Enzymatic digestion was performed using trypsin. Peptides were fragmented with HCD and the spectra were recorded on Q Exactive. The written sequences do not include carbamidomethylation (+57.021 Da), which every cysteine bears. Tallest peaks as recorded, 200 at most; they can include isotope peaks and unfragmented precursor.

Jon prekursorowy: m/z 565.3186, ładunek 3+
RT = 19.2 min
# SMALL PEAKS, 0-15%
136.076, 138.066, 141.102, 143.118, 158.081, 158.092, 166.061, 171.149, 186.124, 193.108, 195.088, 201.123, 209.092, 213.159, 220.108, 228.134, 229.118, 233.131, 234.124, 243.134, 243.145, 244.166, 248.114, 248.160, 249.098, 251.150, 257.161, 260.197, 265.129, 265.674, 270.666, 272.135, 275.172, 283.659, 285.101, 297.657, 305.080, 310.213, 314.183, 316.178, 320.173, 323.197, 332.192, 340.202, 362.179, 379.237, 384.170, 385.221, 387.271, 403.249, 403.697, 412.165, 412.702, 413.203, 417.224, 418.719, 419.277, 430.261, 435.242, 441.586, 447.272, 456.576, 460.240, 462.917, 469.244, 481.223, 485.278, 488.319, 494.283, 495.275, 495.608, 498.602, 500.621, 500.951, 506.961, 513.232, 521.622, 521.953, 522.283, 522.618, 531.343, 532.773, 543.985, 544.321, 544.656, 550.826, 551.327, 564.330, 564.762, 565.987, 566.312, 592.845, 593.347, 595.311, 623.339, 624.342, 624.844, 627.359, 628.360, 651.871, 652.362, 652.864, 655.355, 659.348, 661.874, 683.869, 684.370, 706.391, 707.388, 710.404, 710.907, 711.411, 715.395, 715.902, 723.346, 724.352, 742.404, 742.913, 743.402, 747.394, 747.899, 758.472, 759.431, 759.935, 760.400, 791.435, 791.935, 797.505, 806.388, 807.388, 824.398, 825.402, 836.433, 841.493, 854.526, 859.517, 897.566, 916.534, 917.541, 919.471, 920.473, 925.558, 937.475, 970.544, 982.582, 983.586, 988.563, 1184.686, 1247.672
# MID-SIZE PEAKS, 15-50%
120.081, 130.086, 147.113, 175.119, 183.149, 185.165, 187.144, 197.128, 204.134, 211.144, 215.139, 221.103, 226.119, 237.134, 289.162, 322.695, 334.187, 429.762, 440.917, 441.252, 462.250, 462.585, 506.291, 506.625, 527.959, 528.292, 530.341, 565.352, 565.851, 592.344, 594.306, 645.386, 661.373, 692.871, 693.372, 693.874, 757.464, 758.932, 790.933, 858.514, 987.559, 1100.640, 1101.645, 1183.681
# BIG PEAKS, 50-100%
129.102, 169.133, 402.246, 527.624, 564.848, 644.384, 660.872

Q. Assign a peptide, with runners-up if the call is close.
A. {"IPVHM[+15.9949]IETINKLNR": "99%"}

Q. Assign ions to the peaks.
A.
y1	175.12
y2	289.16
y3	402.25
y4	530.34
y4(2+)	265.67
y5	644.38
y5(2+)	322.70
y6	757.46
y6(2+)	379.24
y7	858.51
y7(2+)	429.76
y8	987.56
y8(2+)	494.28
y9	1100.64
y9(2+)	550.83
y10	1247.67
y10(2+)	624.34
y11(2+)	692.87
y11(3+)	462.25
y12(2+)	742.40
y12(3+)	495.28
y13(2+)	790.93
y13(3+)	527.62
b2	211.14
b3	310.21
b4	447.27
b5	594.31
b5(2+)	297.66
b6	707.39
b7	836.43
b7(2+)	418.72
b8	937.48
b8(2+)	469.24
y1-NH3	158.09
y2-NH3	272.14
y3-NH3	385.22
y4-NH3(2+)	257.16
y5-NH3	627.36
y5-NH3(2+)	314.18
y7-NH3	841.49
y8-H2O(2+)	485.28
y10-CH4SO	1183.68
y10-CH4SO(2+)	592.34
y11-CH4SO(2+)	660.87
y11-H2O(2+)	683.87
y12-CH4SO(2+)	710.40
y13-CH4SO(2+)	758.93
b8-H2O	919.47
b8-H2O(2+)	460.24
a2	183.15
a4	419.28
a5	566.31
p-CH4SO(3+)	543.99
PVH internal	334.19
VHM[+15.9949] internal	384.17
PVHM[+15.9949] internal	481.22
PVHM[+15.9949]IE internal	723.35
y5(2+) 13C	323.20
y3 13C	403.25
y7(2+) 13C	430.26
y11(3+) 13C	462.59
y11(3+) 13C2	462.92
y12(3+) 13C	495.61
y13(3+) 13C	527.96
y13(3+) 13C2	528.29
y4 13C	531.34
p-CH4SO(3+) 13C	544.32
p-CH4SO(3+) 13C2	544.66
y9(2+) 13C	551.33
y10-CH4SO(2+) 13C	592.85
y10-CH4SO(2+) 13C2	593.35
b5 13C	595.31
y10(2+) 13C	624.84
y5-NH3 13C	628.36
y5 13C	645.39
y11-CH4SO(2+) 13C	661.37
y11-CH4SO(2+) 13C2	661.87
y11-H2O(2+) 13C	684.37
y11(2+) 13C	693.37
y11(2+) 13C2	693.87
y12-CH4SO(2+) 13C	710.91
y12-CH4SO(2+) 13C2	711.41
PVHM[+15.9949]IE internal 13C	724.35
y6 13C	758.47
y13-CH4SO(2+) 13C	759.43
y13-CH4SO(2+) 13C2	759.94
y13(2+) 13C	791.44
y13(2+) 13C2	791.94
y7 13C	859.52
b8-H2O 13C	920.47
y8 13C	988.56
y9 13C	1101.65
y10-CH4SO 13C	1184.69